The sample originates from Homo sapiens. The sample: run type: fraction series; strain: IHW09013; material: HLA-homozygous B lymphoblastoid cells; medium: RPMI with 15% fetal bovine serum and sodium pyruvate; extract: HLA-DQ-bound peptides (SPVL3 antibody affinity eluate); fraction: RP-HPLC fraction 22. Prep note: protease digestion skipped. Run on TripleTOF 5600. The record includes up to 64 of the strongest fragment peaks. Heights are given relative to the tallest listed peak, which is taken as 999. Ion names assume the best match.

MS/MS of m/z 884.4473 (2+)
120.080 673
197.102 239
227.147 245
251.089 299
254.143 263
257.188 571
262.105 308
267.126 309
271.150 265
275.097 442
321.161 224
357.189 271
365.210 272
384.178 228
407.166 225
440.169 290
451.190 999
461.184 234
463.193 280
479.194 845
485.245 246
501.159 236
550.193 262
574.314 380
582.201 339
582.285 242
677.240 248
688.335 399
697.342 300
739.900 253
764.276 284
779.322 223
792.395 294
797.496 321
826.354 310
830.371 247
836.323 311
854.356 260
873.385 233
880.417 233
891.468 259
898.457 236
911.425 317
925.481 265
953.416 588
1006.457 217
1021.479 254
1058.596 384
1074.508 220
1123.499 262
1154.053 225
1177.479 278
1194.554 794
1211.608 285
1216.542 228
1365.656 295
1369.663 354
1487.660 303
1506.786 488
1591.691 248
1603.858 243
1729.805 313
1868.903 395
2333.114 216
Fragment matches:
F immonium	120.080
y3	262.105
b2	275.097
y4-18	357.189
a4	451.190
b4-18	461.184
b4	479.194
y6	574.314
b5	582.201
b13-18^2	688.335
b13^2	697.342
a8	826.354
b8-18	836.323
b8	854.356
b9	953.416
y11	1058.596
b11	1194.554
b14	1506.786
Sequence: [Gln->pyro-Glu]-QYGFCKGSVIQKALGGE
How sure: 0.99
Next best: none
PTMs: cyclisation to pyroglutamate on the N-terminus
Formula: C79H122N20O24S
Protein match: Alpha-2-HS-glycoprotein (AHSG, P12763)
Protein positions: 226-242
Protein's organism: Bos taurus
Measured neutral mass: 1766.880 Da
Residues whose order the peaks leave open: Q1-Y2, G3-F4, G7-S8, I10-Q11, K12-A13, G15-E17